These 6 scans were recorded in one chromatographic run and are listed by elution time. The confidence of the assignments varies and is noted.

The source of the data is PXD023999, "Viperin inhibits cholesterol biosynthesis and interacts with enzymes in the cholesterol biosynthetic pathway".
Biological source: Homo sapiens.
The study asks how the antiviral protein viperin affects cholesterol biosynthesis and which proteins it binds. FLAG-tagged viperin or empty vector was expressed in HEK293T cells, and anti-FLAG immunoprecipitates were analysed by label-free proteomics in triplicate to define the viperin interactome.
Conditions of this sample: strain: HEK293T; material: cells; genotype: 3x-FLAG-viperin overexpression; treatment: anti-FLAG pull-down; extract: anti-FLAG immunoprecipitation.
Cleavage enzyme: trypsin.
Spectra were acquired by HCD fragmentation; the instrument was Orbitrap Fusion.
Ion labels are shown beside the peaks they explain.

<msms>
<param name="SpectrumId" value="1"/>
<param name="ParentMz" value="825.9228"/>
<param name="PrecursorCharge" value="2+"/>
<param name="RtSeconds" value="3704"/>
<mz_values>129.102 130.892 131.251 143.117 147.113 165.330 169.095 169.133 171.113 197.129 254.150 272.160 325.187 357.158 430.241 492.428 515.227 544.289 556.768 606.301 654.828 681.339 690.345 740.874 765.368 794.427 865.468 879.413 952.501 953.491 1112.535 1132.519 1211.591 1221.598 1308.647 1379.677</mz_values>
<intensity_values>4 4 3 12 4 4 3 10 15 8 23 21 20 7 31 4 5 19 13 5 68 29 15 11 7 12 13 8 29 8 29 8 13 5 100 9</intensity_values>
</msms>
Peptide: no reliable match
Observed mass: 1649.831 Da

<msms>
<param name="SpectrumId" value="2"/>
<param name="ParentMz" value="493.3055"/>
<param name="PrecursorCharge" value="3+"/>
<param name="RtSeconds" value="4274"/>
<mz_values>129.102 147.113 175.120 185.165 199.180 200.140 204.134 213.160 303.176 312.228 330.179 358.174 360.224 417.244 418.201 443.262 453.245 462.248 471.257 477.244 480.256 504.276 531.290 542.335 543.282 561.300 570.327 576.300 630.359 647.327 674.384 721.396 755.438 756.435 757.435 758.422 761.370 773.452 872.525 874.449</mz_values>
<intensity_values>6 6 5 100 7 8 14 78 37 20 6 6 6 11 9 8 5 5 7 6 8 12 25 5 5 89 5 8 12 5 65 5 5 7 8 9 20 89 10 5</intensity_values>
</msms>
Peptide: none found
Observed mass: 1476.895 Da
Seems to contain ions of: LVVLGSGGVGK/2 at m/z 493.31, with y1 147.113; y2 204.134; b2 213.160; b3 312.228; y4 360.224; y5 417.244; y6 504.276; y7 561.300; y8 674.384; y9 773.452; y10 872.525

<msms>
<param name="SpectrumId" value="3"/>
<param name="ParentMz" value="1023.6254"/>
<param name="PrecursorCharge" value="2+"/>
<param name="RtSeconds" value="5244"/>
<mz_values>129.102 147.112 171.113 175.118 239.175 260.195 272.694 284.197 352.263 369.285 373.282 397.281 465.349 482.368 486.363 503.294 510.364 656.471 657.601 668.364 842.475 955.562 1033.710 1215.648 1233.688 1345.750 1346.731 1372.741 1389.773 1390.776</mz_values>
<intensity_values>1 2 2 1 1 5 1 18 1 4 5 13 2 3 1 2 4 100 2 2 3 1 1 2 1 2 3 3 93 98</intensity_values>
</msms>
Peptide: no reliable match
Observed mass: 2045.236 Da

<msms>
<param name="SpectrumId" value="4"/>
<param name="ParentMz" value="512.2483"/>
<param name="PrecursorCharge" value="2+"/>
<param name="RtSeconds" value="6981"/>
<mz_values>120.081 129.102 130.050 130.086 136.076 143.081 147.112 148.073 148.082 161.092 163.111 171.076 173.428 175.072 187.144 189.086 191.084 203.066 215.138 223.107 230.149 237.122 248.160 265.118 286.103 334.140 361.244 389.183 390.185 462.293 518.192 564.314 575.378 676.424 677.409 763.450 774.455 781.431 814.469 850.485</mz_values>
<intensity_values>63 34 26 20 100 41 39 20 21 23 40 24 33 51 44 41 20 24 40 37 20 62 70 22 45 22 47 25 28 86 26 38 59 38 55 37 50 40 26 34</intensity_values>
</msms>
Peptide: not identified
Observed mass: 1022.482 Da

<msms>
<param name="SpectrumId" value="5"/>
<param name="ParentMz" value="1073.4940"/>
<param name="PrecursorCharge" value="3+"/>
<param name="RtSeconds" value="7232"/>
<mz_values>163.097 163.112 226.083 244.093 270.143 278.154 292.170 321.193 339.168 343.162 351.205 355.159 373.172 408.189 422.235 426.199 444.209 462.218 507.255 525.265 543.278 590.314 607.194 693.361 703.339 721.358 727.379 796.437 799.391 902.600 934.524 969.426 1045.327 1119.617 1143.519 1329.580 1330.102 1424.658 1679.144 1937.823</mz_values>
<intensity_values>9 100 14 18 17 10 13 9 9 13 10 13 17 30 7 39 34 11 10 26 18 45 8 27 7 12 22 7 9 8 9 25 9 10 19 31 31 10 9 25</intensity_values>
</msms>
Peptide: no reliable match
Observed mass: 3217.460 Da

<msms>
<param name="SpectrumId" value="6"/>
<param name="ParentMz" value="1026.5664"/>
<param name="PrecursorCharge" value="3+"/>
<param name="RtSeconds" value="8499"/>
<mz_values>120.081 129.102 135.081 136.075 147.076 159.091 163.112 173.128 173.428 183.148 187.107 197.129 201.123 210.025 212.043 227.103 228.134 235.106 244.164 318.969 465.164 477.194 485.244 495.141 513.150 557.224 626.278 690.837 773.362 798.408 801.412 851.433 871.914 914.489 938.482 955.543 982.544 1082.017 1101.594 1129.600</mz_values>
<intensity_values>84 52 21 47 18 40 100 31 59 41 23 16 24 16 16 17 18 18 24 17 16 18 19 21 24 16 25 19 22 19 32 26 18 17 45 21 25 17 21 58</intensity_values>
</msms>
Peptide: no confident match
Observed mass: 3076.677 Da